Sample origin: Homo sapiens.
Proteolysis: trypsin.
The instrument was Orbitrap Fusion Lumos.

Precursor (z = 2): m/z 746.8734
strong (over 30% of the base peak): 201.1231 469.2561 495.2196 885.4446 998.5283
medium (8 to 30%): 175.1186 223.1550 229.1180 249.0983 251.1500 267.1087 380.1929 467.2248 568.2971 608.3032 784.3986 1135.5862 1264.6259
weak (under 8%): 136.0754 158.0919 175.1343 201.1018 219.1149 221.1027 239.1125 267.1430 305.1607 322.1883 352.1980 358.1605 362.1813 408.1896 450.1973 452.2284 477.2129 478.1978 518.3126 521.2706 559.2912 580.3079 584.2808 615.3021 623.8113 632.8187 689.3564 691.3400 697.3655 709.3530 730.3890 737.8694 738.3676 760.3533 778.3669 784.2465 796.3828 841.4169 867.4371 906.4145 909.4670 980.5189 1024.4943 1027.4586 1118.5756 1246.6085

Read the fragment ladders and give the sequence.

Precursor: m/z 746.8734; charge: 2+; neutral mass: 1491.732 Da.

y series, reading in from the C-terminus, initial value water plus a proton (19.018):
y1 175.1186: +156.1008 = R
y2 322.1883: +147.0697 = F
y3 469.2561: +147.0678 = F
y4 584.2808: +115.0247 = D
y5 697.3655: +113.0847 = L/I
y6 784.3986: +87.0331 = S
y7 885.4446: +101.0460 = T
y8 998.5283: +113.0837 = L/I
y9 1135.5862: +137.0579 = H
y10 1264.6259: +129.0397 = E
MH+ exceeds the last y ion by 228.11, corresponding to maybe D + L/I, or E + V; order not shown

For the b series, read from the N-terminus and start from a proton (1.007):
b2 229.1180: +228.1107 = maybe D + L/I, or E + V, or M + P; order not shown
b3 358.1605: +129.0425 = E
b4 495.2196: +137.0591 = H
b5 608.3032: +113.0836 = L/I
b6 709.3530: +101.0498 = T
b7 796.3828: +87.0298 = S
b8 909.4670: +113.0842 = L/I
b9 1024.4943: +115.0273 = D
From: last b ion; to: whole peptide (MH+ - H2O); difference: 450.23 = a gap, not read here

Together the steps give [gap 228.1107]EHLTSLDFFR, with each open stretch written as its mass. Any L could be I.

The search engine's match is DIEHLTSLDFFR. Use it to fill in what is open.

228.1107 = DI (calculated 228.111)
Whole peptide: calculated 1491.736 Da, measured 1491.732.

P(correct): 0.99
Annotated peaks: 175.12 is y(1) +R, 322.19 is y(2) +F, 469.26 is y(3) +F, 584.28 is y(4) +D, 697.37 is y(5) +L, 784.40 is y(6) +S, 885.44 is y(7) +T, 998.53 is y(8) +L, 1135.59 is y(9) +H, 568.30 is y(9)(2+), 1264.63 is y(10) +E, 632.82 is y(10)(2+), 689.36 is y(11)(2+) +I, 229.12 is b(2) +DI, 358.16 is b(3) +E, 495.22 is b(4) +H, 608.30 is b(5) +L, 709.35 is b(6) +T, 796.38 is b(7) +S, 909.47 is b(8) +L, 1024.49 is b(9) +D, 158.09 is y(1)-17, 305.16 is y(2)-17, 452.23 is y(3)-17, 867.44 is y(7)-18, 980.52 is y(8)-18, 559.29 is y(9)-18(2+), 1246.61 is y(10)-18, 623.81 is y(10)-18(2+), 477.21 is b(4)-18, 691.34 is b(6)-18, 778.37 is b(7)-18, 201.12 is a(2), 467.22 is a(4), 580.31 is a(5), 737.87 is precursor-18(2+), 738.37 is precursor-17(2+), 223.16 is int HL-28, 239.11 is int EH-28, 249.10 is int EH-18, 251.15 is int HL, 267.11 is int EH, 352.20 is int HLT, 362.18 is int IEH-18, 380.19 is int IEH